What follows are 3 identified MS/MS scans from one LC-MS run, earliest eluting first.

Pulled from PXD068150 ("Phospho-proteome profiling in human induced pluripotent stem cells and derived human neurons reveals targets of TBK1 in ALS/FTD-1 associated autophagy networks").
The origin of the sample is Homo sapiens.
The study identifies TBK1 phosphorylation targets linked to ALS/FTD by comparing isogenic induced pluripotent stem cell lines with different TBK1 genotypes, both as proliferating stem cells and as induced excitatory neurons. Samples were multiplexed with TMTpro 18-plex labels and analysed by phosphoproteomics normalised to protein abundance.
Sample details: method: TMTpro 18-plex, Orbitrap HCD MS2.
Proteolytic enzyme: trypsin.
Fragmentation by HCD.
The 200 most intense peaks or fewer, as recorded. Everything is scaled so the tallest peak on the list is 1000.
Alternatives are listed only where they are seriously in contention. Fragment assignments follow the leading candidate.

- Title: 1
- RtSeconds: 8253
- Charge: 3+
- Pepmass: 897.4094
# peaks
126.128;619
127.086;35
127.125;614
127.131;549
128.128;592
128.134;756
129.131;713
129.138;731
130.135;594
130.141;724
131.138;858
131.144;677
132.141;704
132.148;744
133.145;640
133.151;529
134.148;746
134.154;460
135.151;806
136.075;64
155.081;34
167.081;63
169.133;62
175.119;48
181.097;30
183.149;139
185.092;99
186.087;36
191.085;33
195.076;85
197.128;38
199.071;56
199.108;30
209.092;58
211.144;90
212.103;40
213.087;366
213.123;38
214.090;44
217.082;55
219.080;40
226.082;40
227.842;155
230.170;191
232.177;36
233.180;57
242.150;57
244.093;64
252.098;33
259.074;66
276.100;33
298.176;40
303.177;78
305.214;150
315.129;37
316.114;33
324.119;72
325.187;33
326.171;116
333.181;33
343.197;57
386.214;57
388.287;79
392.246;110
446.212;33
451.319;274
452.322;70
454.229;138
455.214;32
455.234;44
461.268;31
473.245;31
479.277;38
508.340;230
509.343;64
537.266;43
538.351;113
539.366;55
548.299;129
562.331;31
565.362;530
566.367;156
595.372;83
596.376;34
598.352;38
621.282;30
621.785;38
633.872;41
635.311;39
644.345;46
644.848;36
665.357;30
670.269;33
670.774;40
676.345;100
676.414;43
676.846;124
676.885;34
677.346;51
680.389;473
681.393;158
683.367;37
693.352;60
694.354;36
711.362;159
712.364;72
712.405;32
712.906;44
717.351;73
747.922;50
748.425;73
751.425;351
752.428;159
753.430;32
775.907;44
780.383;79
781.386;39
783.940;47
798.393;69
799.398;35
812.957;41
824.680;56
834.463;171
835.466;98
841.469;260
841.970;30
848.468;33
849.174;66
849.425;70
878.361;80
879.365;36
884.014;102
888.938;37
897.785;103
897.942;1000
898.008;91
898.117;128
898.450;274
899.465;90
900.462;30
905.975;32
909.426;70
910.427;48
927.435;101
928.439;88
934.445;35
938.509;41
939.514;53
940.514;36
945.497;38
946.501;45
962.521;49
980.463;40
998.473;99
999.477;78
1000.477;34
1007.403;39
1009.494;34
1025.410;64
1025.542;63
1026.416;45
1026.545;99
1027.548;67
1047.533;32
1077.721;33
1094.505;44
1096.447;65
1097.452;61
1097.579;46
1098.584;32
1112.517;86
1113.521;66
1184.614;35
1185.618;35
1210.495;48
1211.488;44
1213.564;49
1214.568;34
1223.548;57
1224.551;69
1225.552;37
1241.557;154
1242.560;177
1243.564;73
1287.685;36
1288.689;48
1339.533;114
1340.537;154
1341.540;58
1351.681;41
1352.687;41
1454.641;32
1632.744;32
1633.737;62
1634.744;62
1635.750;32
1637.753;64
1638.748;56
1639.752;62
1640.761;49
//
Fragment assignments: 126.128 reporter ion, 127.125 reporter ion, 127.131 reporter ion, 128.128 reporter ion, 128.134 reporter ion, 129.131 reporter ion, 129.138 reporter ion, 130.135 reporter ion, 130.141 reporter ion, 131.138 reporter ion, 131.144 reporter ion, 132.141 reporter ion, 132.148 reporter ion, 133.145 reporter ion, 133.151 reporter ion, 134.148 reporter ion, 134.154 reporter ion, 135.151 reporter ion, 136.075 imm. Y, 244.093 internal-AN[Deamidated]G, 305.214 intact tag, 315.129 internal-EAN, 326.171 internal-PDL, 392.246 b1, 451.319 y1, 452.322 y1 iso1, 454.229 internal-PDLQ, 455.214 internal-EPDL, 455.234 internal-PDLQ iso1, 461.268 b2-18, 479.277 b2, 508.340 y2, 509.343 y2 iso1, 548.299 b3-98, 565.362 y3, 566.367 y3 iso1, 644.345 y10-64^2+, 644.848 y10-64^2+ iso1, 676.345 y10^2+, 676.846 y10^2+ iso1, 677.346 y10^2+ iso2, 680.389 y4, 681.393 y4 iso1, 711.362 b4-98, 712.364 b4-98 iso1, 751.425 y5, 752.428 y5 iso1, 753.430 y5 iso2, 798.393 b5-98, 799.398 b5-98 iso1, 834.463 y6-64, 835.466 y6-64 iso1, 878.361 b5-18, 879.365 b5-18 iso1, 927.435 b6-98, 928.439 b6-98 iso1, 962.521 y7-64, 998.473 b7-98, 999.477 b7-98 iso1, 1000.477 b7-98 iso2, 1007.403 b6-18, 1009.494 y7-17, 1025.410 b6, 1026.416 b6 iso1, 1096.447 b7, 1097.452 b7 iso1, 1112.517 b8-98, 1113.521 b8-98 iso1, 1210.495 b8, 1211.488 b8 iso1, 1241.557 b9-98, 1242.560 b9-98 iso1, 1243.564 b9-98 iso2, 1287.685 y10-64, 1288.689 y10-64 iso1, 1339.533 b9, 1340.537 b9 iso1, 1341.540 b9 iso2, 1351.681 y10, 1352.687 y10 iso1
Suggested sequence: [TMTpro]-SSS[Phospho]YSEANEPDLQM[Oxidation]AN[Deamidated]GGK[TMTpro] (confidence 0.90)

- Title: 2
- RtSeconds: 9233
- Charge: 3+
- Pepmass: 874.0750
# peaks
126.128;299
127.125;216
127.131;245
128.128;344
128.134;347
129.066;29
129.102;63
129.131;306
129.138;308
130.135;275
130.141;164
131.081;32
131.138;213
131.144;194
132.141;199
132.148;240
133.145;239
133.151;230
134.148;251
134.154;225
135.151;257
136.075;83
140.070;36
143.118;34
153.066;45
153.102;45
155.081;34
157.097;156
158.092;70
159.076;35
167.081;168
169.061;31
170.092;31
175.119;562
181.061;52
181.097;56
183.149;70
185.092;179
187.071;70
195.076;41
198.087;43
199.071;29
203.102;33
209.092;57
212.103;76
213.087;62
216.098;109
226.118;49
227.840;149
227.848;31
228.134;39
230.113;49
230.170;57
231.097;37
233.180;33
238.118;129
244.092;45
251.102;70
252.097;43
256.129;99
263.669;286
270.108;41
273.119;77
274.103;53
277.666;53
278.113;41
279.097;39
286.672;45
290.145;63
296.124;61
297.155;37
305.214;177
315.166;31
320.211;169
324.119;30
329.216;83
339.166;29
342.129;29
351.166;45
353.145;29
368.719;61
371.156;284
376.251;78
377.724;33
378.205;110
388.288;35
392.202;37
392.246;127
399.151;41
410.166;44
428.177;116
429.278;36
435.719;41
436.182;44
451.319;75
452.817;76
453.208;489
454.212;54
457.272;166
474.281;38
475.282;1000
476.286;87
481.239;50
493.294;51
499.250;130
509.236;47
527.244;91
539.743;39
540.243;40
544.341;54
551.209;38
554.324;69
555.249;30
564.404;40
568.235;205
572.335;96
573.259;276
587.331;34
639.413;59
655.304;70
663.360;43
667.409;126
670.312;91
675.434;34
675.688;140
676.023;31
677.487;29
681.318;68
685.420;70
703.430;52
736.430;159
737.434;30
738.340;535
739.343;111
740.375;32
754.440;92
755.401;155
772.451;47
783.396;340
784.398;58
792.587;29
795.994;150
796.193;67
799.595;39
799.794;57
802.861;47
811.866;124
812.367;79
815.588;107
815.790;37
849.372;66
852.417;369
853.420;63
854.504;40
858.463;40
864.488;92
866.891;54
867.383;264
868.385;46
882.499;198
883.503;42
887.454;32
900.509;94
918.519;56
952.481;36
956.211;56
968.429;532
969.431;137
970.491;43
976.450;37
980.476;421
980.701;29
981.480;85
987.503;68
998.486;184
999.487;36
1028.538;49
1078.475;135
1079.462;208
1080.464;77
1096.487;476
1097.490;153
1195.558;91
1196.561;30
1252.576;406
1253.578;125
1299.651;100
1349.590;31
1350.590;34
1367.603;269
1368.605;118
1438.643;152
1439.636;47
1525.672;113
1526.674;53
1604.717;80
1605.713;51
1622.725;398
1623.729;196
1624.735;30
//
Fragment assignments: 126.128 reporter ion, 127.125 reporter ion, 127.131 reporter ion, 128.128 reporter ion, 128.134 reporter ion, 129.102 internal-GV-28, 129.131 reporter ion, 129.138 reporter ion, 130.135 reporter ion, 130.141 reporter ion, 131.081 internal-SA-28, 131.138 reporter ion, 131.144 reporter ion, 132.141 reporter ion, 132.148 reporter ion, 133.145 reporter ion, 133.151 reporter ion, 134.148 reporter ion, 134.154 reporter ion, 135.151 reporter ion, 136.075 imm. Y, 157.097 internal-GV, 158.092 y1-17, 159.076 internal-SA, 167.081 internal-PS-18, 175.119 y1, 185.092 internal-PS, 187.071 internal-AN[Deamidated], 198.087 internal-SQ-18, 203.102 internal-TE-28, 212.103 internal-QT-18, 213.087 internal-TE-18, 216.098 internal-SQ, 226.118 internal-QP, 228.134 internal-VQ, 230.113 internal-QT, 231.097 internal-TE, 238.118 internal-PSA-18, 244.092 internal-AN[Deamidated]G, 251.102 internal-DY-28, 256.129 internal-PSA, 273.119 y2-17, 274.103 internal-SAN[Deamidated], 279.097 internal-DY, 290.145 y2, 305.214 intact tag, 371.156 internal-PSAN[Deamidated], 392.246 b1, 428.177 internal-PSAN[Deamidated]G, 436.182 y3-17, 453.208 y3, 454.212 y3 iso1, 475.282 b2-98, 476.286 b2-98 iso1, 527.244 internal-PSAN[Deamidated]GV, 539.743 y9-18^2+, 540.243 y9-18^2+ iso1, 551.209 y4-17, 555.249 b2-18, 568.235 y4, 572.335 b3-98, 573.259 b2, 670.312 b3, 681.318 y5, 685.420 b4-98, 738.340 y6, 739.343 y6 iso1, 755.401 a4, 772.451 b5-98, 783.396 b4, 784.398 b4 iso1, 802.861 y15-18^2+, 811.866 y15^2+, 812.367 y15^2+ iso1, 849.372 y7-18, 852.417 b5-18, 853.420 b5-18 iso1, 866.891 y16-18^2+, 867.383 y7, 868.385 y7 iso1, 900.509 b6-98, 968.429 y8, 969.431 y8 iso1, 970.491 a6, 980.476 b6-18, 981.480 b6-18 iso1, 998.486 b6, 999.487 b6 iso1, 1078.475 y9-18, 1079.462 y9-17, 1080.464 y9-17 iso1, 1096.487 y9, 1097.490 y9 iso1, 1195.558 y10, 1196.561 y10 iso1, 1252.576 y11, 1253.578 y11 iso1, 1349.590 y12-18, 1350.590 y12-17, 1367.603 y12, 1368.605 y12 iso1, 1438.643 y13, 1439.636 y13 iso1, 1525.672 y14, 1526.674 y14 iso1, 1604.717 y15-18, 1605.713 y15-18 iso1, 1622.725 y15, 1623.729 y15 iso1, 1624.735 y15 iso2
Suggested sequence: [TMTpro]-ST[Phospho]PLSQPSAN[Deamidated]GVQTEGLDYDR (confidence 0.90)

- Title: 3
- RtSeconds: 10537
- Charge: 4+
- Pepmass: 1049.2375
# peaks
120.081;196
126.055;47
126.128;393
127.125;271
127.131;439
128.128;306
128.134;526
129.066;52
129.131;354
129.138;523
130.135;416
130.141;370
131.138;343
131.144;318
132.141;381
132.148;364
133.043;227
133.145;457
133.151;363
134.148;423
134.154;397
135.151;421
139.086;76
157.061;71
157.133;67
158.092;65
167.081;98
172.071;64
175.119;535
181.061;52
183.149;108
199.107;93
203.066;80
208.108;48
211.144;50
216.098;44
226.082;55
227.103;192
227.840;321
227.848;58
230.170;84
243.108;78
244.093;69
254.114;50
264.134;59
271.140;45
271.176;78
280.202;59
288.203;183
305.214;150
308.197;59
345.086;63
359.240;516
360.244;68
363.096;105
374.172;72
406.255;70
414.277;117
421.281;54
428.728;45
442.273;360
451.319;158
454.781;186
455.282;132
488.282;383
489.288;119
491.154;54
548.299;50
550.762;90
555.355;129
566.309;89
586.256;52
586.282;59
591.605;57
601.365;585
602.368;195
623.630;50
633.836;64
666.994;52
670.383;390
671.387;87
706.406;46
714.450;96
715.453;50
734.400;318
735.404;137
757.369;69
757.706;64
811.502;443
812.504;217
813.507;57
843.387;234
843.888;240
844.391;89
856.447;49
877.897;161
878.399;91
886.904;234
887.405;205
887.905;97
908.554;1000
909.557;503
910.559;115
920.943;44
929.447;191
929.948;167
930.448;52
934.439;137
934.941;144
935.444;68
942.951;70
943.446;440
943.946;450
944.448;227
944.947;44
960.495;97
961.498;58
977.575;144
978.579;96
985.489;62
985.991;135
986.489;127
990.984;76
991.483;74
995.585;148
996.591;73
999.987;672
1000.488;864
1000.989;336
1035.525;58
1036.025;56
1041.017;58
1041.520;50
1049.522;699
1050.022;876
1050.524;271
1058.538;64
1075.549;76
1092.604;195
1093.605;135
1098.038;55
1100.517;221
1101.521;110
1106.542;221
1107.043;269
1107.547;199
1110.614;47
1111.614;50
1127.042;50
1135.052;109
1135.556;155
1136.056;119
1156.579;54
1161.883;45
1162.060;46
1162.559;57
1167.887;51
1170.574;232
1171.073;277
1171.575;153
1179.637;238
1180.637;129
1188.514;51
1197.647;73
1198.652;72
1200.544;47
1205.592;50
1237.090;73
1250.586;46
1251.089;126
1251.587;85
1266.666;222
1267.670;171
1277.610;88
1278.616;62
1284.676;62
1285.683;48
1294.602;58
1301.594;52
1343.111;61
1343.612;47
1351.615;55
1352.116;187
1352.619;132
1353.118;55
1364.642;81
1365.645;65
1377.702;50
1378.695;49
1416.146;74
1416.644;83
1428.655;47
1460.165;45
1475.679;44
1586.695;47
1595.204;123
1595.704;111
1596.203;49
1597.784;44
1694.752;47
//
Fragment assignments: 126.128 reporter ion, 127.125 reporter ion, 127.131 reporter ion, 128.128 reporter ion, 128.134 reporter ion, 129.066 internal-AG, 129.131 reporter ion, 129.138 reporter ion, 130.135 reporter ion, 130.141 reporter ion, 131.138 reporter ion, 131.144 reporter ion, 132.141 reporter ion, 132.148 reporter ion, 133.043 imm. C(cam), 133.145 reporter ion, 133.151 reporter ion, 134.148 reporter ion, 134.154 reporter ion, 135.151 reporter ion, 158.092 y1-17, 172.071 internal-NG, 175.119 y1, 183.149 internal-PI-28, 203.066 internal-DS, 211.144 internal-PI, 216.098 internal-QS, 243.108 internal-NGA, 244.093 internal-DQ, 271.140 internal-VNG, 271.176 y2-17, 288.203 y2, 305.214 intact tag, 308.197 internal-PPI, 345.086 internal-C[Carbamidomethyl]SD-18, 359.240 y3, 360.244 y3 iso1, 363.096 internal-C[Carbamidomethyl]SD, 406.255 y7^2+, 414.277 a1, 421.281 internal-PPIL, 428.728 b5^2+, 442.273 b1, 454.781 y8^2+, 455.282 y8^2+ iso1, 488.282 y4, 489.288 y4 iso1, 491.154 internal-C[Carbamidomethyl]SDQ, 550.762 b7^2+, 555.355 b2, 586.282 b8^2+, 591.605 b14^3+, 601.365 y5, 602.368 y5 iso1, 633.836 y12-98^2+, 666.994 b16^3+, 670.383 b3, 671.387 b3 iso1, 714.450 y6, 715.453 y6 iso1, 811.502 y7, 812.504 y7 iso1, 813.507 y7 iso2, 843.387 b13^2+, 843.888 b13^2+ iso1, 844.391 b13^2+ iso2, 856.447 b5, 877.897 b14-18^2+, 878.399 b14-18^2+ iso1, 886.904 b14^2+, 887.405 b14^2+ iso1, 887.905 b14^2+ iso2, 908.554 y8, 909.557 y8 iso1, 910.559 y8 iso2, 934.439 b15-18^2+, 934.941 b15-18^2+ iso1, 935.444 b15-18^2+ iso2, 943.446 b15^2+, 943.946 b15^2+ iso1, 944.448 b15^2+ iso2, 944.947 b15^2+ iso3, 977.575 y9-18, 978.579 y9-18 iso1, 985.489 b6, 990.984 b16-18^2+, 991.483 b16-18^2+ iso1, 995.585 y9, 996.591 y9 iso1, 999.987 b16^2+, 1000.488 b16^2+ iso1, 1000.989 b16^2+ iso2, 1041.017 b17-17^2+, 1041.520 b17-17^2+ iso1, 1092.604 y10-18, 1093.605 y10-18 iso1, 1098.038 b18-17^2+, 1100.517 b7, 1101.521 b7 iso1, 1106.542 b18^2+, 1107.043 b18^2+ iso1, 1107.547 b18^2+ iso2, 1110.614 y10, 1111.614 y10 iso1, 1135.052 b19^2+, 1135.556 b19^2+ iso1, 1136.056 b19^2+ iso2, 1162.060 b20-17^2+, 1162.559 b20-17^2+ iso1, 1170.574 b20^2+, 1171.073 b20^2+ iso1, 1171.575 b20^2+ iso2, 1179.637 y11-98, 1180.637 y11-98 iso1, 1250.586 b21^2+, 1251.089 b21^2+ iso1, 1251.587 b21^2+ iso2, 1266.666 y12-98, 1267.670 y12-98 iso1, 1277.610 y11, 1278.616 y11 iso1, 1343.111 b23-17^2+, 1343.612 b23-17^2+ iso1, 1351.615 b23^2+, 1364.642 y12, 1365.645 y12 iso1, 1475.679 y13-17, 1694.752 y15
Suggested sequence: [TMTpro]-HLN[Deamidated]GEEDAGGREDSILVNGAC[Carbamidomethyl]SDQSS[Phospho]DSPPILEAIR (confidence 0.90)